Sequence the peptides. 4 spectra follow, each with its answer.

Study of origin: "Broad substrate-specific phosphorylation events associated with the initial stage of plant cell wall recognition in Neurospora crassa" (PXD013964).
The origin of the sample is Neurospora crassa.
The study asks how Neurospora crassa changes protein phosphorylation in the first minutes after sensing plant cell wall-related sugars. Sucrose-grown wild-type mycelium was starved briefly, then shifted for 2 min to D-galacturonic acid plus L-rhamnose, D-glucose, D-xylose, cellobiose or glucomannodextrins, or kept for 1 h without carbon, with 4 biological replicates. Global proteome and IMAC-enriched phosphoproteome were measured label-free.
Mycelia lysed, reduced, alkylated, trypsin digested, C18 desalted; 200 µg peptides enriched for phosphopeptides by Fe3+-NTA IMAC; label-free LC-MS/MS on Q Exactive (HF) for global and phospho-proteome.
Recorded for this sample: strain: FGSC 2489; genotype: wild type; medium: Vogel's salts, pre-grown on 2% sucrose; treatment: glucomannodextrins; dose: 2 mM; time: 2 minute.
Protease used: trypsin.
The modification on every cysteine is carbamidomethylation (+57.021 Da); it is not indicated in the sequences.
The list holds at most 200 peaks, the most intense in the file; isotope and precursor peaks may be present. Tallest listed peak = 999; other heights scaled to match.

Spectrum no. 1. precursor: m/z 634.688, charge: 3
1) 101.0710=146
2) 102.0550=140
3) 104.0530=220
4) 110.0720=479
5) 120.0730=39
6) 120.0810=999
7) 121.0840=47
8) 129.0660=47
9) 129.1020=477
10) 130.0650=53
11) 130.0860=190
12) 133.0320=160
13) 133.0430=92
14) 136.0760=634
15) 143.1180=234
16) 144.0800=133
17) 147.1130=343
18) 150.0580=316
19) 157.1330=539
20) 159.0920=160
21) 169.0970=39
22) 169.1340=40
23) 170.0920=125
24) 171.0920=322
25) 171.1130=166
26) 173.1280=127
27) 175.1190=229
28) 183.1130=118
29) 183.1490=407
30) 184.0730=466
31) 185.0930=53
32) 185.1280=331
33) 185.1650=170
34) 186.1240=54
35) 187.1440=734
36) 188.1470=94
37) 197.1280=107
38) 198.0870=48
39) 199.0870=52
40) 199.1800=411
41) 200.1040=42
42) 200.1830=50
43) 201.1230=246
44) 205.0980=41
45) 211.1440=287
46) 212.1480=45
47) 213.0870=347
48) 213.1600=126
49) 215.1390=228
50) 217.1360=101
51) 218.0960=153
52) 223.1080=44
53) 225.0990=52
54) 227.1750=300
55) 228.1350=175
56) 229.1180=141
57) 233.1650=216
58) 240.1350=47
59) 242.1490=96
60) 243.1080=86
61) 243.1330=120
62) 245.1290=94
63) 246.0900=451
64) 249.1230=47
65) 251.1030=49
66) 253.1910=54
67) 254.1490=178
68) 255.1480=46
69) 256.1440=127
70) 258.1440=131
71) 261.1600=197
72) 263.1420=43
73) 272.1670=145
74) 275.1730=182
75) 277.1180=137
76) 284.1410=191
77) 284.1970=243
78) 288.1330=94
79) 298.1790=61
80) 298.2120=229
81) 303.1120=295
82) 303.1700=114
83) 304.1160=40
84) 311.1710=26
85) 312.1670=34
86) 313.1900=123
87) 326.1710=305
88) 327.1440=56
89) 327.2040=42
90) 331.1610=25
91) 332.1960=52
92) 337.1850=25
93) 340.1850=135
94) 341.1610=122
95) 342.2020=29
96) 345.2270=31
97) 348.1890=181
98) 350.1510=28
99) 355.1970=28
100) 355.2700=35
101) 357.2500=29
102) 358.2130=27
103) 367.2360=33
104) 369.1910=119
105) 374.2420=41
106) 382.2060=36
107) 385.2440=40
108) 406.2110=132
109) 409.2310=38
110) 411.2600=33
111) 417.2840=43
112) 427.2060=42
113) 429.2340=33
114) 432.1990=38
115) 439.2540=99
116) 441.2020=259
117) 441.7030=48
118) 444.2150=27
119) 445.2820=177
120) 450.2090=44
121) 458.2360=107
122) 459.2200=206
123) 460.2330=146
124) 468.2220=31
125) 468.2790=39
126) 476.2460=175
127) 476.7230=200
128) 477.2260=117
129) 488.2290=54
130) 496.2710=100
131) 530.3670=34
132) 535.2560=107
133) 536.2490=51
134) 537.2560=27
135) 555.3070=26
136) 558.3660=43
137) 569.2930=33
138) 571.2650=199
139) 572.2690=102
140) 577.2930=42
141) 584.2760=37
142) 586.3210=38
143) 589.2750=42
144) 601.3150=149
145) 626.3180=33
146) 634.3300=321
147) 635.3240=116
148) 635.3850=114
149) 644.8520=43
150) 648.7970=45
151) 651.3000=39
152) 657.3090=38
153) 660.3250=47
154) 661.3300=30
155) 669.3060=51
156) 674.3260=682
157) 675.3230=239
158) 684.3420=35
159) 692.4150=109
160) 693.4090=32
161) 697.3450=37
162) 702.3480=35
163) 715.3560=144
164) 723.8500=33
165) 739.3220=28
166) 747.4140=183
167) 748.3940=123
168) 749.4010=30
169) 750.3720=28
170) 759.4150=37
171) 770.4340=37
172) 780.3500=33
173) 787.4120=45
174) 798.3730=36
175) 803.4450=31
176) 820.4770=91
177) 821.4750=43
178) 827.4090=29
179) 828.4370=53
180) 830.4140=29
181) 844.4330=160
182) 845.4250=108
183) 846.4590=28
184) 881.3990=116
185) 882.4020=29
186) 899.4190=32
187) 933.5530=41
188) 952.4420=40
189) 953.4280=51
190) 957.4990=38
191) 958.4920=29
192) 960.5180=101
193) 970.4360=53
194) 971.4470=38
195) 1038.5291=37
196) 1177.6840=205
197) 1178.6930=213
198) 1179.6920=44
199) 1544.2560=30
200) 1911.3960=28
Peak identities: 129.10 y1-H2O, 147.11 y1, 201.12 b2, 104.05 imm. M, 130.09 y1-NH3, 747.41 y6, 275.17 y2, 254.15 b3-H2O, 101.07 imm. Q, 715.36 b7, 102.06 imm. E, 406.21 y3, 258.14 y2-NH3, 173.13 a2, 183.11 b2-H2O, 535.26 y4, 960.52 y8, 496.27 b5-NH3, 828.44 b8, 385.24 b4, 697.35 b7-H2O, 1038.53 b10-NH3, 367.24 b4-H2O, 357.25 a4, 846.46 y7
First choice: LSAIQSDILNVLVEMQK with an M+1 precursor
Est. probability: 90%
Not ruled out: n/a

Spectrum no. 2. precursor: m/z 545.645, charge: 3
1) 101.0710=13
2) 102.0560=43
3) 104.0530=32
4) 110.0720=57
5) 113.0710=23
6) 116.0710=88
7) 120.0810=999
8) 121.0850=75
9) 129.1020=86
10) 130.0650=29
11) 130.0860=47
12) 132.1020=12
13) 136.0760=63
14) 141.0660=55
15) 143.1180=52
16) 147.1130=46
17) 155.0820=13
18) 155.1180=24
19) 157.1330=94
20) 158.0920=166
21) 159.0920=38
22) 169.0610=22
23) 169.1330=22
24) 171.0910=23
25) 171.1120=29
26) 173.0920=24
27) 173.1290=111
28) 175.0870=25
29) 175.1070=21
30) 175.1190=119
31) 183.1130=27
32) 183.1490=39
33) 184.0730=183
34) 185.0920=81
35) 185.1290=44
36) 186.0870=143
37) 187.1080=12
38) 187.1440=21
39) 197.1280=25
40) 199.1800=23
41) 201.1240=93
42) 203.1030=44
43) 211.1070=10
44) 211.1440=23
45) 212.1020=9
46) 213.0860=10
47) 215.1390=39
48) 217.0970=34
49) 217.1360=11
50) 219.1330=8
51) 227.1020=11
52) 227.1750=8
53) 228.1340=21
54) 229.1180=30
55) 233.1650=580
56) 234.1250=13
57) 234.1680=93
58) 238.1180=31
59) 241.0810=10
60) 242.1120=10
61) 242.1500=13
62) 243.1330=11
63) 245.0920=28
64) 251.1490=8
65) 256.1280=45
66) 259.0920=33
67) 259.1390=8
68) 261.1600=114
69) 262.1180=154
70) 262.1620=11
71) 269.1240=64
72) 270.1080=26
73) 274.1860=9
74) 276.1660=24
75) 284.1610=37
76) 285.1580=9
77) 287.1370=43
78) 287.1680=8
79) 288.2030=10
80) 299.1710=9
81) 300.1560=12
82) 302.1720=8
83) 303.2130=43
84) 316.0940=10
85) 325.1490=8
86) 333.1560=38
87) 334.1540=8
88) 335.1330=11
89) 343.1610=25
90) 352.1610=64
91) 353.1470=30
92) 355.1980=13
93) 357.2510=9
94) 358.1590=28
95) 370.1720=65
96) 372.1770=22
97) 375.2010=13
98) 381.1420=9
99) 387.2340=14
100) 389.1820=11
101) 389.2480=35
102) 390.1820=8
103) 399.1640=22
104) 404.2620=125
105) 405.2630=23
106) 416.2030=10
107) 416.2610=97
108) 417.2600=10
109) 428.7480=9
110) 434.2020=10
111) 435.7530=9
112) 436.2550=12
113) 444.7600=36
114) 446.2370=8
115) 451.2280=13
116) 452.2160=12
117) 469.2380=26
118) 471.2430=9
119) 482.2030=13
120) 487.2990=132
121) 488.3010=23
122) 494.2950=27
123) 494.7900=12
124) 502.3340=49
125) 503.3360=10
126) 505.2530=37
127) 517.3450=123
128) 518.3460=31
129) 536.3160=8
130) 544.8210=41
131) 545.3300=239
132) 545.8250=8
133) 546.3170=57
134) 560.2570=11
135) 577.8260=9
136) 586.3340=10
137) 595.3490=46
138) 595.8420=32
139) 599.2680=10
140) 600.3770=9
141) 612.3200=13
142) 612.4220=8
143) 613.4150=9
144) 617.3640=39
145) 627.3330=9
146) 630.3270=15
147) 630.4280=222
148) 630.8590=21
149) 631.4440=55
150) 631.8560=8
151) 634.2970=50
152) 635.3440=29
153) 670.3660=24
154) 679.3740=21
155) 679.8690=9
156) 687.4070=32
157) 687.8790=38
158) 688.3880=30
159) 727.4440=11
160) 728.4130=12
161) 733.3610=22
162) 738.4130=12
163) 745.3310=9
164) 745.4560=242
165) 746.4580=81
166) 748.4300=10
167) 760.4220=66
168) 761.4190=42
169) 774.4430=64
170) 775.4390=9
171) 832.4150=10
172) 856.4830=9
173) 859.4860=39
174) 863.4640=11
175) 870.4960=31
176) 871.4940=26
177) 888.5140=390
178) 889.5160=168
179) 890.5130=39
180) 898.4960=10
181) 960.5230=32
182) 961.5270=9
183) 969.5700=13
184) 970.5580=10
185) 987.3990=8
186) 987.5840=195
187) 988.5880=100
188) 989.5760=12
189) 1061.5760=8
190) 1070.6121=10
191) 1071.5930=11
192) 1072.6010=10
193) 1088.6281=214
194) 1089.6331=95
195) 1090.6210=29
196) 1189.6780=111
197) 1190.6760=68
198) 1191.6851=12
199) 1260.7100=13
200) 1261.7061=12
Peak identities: 120.08 imm. F, 233.17 a2, 888.51 y7, 745.46 y6, 630.43 y5, 1088.63 y9, 987.58 y8, 889.52 y7 M+1, 158.09 int(NA-CO), 262.12 int(FN), 186.09 int(NA), 404.26 y3, 517.35 y4, 261.16 b2, 173.13 int(TV-CO), 1189.68 y10, 988.59 y8 M+1, 1089.63 y9 M+1, 234.17 a2 M+1, 201.12 int(TV), 129.10 y1-H2O, 746.46 y6 M+1, 185.09 int(TT-H2O), 121.09 imm. F M+1, 1190.68 y10 M+1, 269.12 int(NAT-H2O), 130.09 y1-NH3, 595.35 y10++, 147.11 y1, 203.10 int(TT), 287.14 int(NAT), 303.21 y2, 215.14 int(IT), 890.51 y7 M+2, 333.16 int(FNA), 687.88 y12++, 284.16 int(TTV-H2O), 444.76 y7++, 259.09 int(E(me)D), 518.35 y4 M+1, 870.50 y7-H2O, 229.12 int(DL), 358.16 int(VE(me)D), 183.11 int(TV-H2O), 494.30 y8++, 871.49 y7-H2O M+1, 197.13 int(IT-H2O), 173.09 int(AT), 405.26 y3 M+1, 199.18 int(LI-CO), 372.18 int(E(me)DL), 630.86 y11++, 187.14 int(IT-CO), 175.11 int(TT-CO), 679.37 y12-NH3++, 630.33 b6-H2O, 387.23 y3-NH3, 155.08 int(AT-H2O), 234.13 int(FN-CO), 1260.71 y11, 969.57 y8-H2O, 375.20 b3, 1261.71 y11 M+1, 1191.69 y10 M+2, 262.16 b2 M+1, 727.44 y6-H2O, 243.13 int(VE(me)), 1071.59 y9-NH3, 586.33 y10-H2O++, 1070.61 y9-H2O, 434.20 int(FNAT), 1072.60 y9-NH3 M+1, 970.56 y8-NH3, 241.08 int(E(me)D-H2O), 471.24 int(VE(me)DL), 435.75 y7-H2O++, 227.18 int(LI), 446.24 b4, 612.42 y5-H2O, 302.17 int(TTV)
First choice: LFNATTVE(me)DLITRK
Est. probability: 90%
Not ruled out: n/a

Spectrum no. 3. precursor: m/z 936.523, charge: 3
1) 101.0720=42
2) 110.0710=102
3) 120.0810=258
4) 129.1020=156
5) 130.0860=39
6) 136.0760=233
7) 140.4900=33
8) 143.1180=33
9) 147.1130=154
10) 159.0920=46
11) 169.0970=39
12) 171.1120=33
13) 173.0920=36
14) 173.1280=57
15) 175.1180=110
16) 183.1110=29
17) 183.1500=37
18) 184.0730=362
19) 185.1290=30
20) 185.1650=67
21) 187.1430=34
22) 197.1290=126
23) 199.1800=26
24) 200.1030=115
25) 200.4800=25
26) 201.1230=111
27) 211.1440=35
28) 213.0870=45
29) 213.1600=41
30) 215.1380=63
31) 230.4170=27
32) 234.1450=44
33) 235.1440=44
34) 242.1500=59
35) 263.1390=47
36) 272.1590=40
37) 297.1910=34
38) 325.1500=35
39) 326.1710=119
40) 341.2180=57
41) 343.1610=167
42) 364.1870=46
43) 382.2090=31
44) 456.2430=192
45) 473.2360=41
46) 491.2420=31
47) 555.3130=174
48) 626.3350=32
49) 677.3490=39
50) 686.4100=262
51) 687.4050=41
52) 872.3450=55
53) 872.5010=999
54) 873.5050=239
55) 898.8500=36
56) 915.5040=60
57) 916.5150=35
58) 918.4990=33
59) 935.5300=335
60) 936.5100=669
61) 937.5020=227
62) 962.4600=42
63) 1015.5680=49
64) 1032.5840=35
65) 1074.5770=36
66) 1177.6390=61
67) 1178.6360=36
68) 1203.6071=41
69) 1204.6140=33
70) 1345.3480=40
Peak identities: 686.41 y6, 120.08 imm. F, 136.08 imm. Y, 129.10 y1-H2O, 147.11 y1, 326.17 int(PLD), 1177.64 y10, 915.50 y8, 242.15 b3, 341.22 b4, 364.19 int(TVY), 101.07 imm. Q, 962.46 b11, 1203.61 b14, 130.09 y1-NH3, 1178.64 y10 M+1, 916.52 y8 M+1, 1204.61 b14 M+1, 171.11 b2, 143.12 a2
First choice: LGAVGTFAMGGIAGLITVYVTQPLDTIK with an M+1 precursor
Est. probability: 85%
Not ruled out: n/a

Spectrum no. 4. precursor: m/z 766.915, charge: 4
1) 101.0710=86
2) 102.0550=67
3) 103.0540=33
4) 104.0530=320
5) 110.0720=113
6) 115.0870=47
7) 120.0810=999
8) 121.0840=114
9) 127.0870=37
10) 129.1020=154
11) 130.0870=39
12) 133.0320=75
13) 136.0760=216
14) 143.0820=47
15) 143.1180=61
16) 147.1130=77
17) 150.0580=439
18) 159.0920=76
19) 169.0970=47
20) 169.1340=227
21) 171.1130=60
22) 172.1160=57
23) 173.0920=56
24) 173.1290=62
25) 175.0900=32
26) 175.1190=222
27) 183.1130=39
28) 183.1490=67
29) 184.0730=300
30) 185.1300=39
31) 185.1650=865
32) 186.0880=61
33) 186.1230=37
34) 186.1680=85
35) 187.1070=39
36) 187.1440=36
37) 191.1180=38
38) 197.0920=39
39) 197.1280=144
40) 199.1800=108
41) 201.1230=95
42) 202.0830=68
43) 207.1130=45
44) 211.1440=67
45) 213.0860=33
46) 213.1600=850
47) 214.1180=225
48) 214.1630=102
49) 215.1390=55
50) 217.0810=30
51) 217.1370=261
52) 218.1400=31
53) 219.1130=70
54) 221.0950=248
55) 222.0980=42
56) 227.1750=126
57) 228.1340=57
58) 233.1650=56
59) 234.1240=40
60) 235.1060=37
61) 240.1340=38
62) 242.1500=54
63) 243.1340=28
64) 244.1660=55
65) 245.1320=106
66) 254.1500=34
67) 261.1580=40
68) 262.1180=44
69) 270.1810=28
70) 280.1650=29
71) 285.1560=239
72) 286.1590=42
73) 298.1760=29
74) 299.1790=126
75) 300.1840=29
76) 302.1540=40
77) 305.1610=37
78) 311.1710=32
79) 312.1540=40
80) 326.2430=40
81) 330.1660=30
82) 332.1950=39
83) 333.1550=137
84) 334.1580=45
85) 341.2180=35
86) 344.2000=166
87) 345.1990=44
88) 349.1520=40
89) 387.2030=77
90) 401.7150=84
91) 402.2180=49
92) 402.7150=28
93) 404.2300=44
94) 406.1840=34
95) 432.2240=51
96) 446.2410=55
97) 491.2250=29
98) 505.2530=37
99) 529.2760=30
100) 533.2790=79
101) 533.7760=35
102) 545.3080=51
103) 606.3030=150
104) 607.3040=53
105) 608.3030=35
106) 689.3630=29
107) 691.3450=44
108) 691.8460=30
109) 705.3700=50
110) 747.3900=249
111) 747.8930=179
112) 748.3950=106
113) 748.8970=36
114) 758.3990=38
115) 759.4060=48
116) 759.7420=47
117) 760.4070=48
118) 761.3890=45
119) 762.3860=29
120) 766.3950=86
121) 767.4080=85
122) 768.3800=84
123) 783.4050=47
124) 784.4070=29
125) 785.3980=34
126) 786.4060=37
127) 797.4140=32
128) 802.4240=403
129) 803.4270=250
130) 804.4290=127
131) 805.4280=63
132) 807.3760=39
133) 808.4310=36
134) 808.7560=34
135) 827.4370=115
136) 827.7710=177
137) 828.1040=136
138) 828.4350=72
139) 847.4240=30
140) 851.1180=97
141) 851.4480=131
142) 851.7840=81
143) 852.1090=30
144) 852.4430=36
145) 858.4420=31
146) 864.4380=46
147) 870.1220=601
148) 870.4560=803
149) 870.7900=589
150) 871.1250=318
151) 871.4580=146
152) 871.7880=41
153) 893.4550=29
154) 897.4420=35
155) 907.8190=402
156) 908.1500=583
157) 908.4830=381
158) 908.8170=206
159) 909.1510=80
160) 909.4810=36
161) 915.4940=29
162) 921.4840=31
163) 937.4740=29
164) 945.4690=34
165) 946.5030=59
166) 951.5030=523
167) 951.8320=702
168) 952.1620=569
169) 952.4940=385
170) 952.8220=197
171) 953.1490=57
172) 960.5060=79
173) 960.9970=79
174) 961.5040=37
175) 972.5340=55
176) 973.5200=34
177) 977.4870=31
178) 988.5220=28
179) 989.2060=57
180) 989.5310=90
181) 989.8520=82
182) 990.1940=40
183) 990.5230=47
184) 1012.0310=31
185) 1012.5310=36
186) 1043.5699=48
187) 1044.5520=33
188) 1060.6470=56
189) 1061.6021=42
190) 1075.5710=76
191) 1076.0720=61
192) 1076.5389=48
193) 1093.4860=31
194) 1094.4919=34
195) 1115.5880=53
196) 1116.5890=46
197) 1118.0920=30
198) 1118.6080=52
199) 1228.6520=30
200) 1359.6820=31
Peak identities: 120.08 imm. F, 185.17 a2, 213.16 b2, 870.46 y25+++ M+1, 951.83 y27+++ M+1, 870.12 y25+++, 870.79 y25+++ M+2, 908.15 y26+++ M+1, 952.16 y27+++ M+2, 951.50 y27+++, 802.42 y7, 907.82 y26+++, 952.49 y27+++ M+3, 908.48 y26+++ M+2, 104.05 imm. M, 871.13 y25+++ M+3, 217.14 int(LM-CO), 803.43 y7 M+1, 747.39 y14++, 169.13 int(PV-CO), 175.12 y1, 908.82 y26+++ M+3, 747.89 y14++ M+1, 827.77 y23+++ M+1, 344.20 b3, 606.30 y5, 197.13 int(PV), 333.16 int(GAGF), 828.10 y23+++ M+2, 851.45 y24+++ M+1, 804.43 y7 M+2, 827.44 y23+++, 121.08 imm. F M+1, 748.40 y14++ M+2, 245.13 int(LM), 214.16 b2 M+1, 851.12 y24+++, 201.12 int(VT), 186.17 a2 M+1, 401.72 y7++, 851.78 y24+++ M+2, 960.51 y18++, 1075.57 b21++, 828.44 y23+++ M+3, 183.15 int(IP-CO), 211.14 int(IP), 805.43 y7 M+3, 173.13 int(VT-CO), 1076.07 b21++ M+1, 186.09 int(GAG), 143.12 int(LG-CO), 171.11 int(LG), 989.21 y28+++, 972.53 y9, 215.14 int(TL), 242.15 int(LGA), 607.30 y5 M+1, 705.37 y6, 402.22 y7++ M+1, 759.41 y21+++, 1043.57 y10, 759.74 y21+++ M+1, 334.16 int(GAGF) M+1, 302.15 int(MLG), 312.15 int(TLD-H2O), 183.11 int(VT-H2O), 505.25 y4, 748.90 y14++ M+3, 187.14 int(TL-CO), 808.43 y22+++, 608.30 y5 M+2, 785.40 y7-NH3, 406.18 y3, 218.14 int(LM-CO) M+1, 330.17 int(TLD), 298.18 int(PVT), 280.17 int(PVT-H2O)
First choice: VLMLGAGFVTRPTLDVLSEAGIPVTVACR + a sodium ion in place of a proton (+21.982 Da) (site open)
Est. probability: 90%
Not ruled out: n/a